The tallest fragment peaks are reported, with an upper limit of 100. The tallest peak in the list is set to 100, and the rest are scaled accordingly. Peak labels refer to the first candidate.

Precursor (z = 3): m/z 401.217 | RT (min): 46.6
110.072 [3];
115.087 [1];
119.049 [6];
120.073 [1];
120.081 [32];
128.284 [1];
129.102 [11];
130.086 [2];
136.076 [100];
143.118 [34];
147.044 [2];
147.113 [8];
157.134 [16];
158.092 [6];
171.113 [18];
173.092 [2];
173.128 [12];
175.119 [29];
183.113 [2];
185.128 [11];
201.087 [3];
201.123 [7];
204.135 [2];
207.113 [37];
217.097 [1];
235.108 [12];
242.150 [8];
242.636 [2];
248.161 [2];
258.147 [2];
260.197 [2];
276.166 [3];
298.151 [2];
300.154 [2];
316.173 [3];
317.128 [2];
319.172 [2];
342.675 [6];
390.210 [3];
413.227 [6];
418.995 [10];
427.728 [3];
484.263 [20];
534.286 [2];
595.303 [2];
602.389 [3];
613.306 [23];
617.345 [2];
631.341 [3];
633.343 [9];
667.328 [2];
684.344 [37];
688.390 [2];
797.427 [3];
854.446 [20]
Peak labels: y1 (175.119) | y2 (276.166) | y3 (413.227) | y4 (484.263) | y4++ (242.636) | y5 (613.306) | y6 (684.344) | y6++ (342.675) | y7 (797.427) | y8 (854.446) | y8++ (427.728) | b2 (235.108) | y1-NH3 (158.092) | y5-H2O++ (298.151) | y7-H2O++ (390.210) | b2-H2O (217.097) | int. LG-CO (143.118) | int. AL-CO (157.134) | int. LG (171.113) | int. AE-CO (173.092) | int. AL (185.128) | int. AE (201.087) | int. ALG (242.150) | immonium H (110.072) | immonium Y (136.076)
Proposed sequence: YALGLAEAHTR (prob. 0.99)
Intensity explained: 68% | Bond coverage: 9 of 10 | Source protein: Heat shock 70 kDa protein 17 (A0A3Q7I6P6) | Position in protein: 150-160 | Observed mass: 1200.629 Da | Order not fixed by the main ion series: Y1-A2

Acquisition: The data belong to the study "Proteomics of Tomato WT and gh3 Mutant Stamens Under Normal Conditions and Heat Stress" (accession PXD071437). Origin (species): Solanum lycopersicum. Sample details: strain: Micro-Tom; material: stamens from 10 mm floral buds. enzyme=trypsin. Spectra from Q Exactive.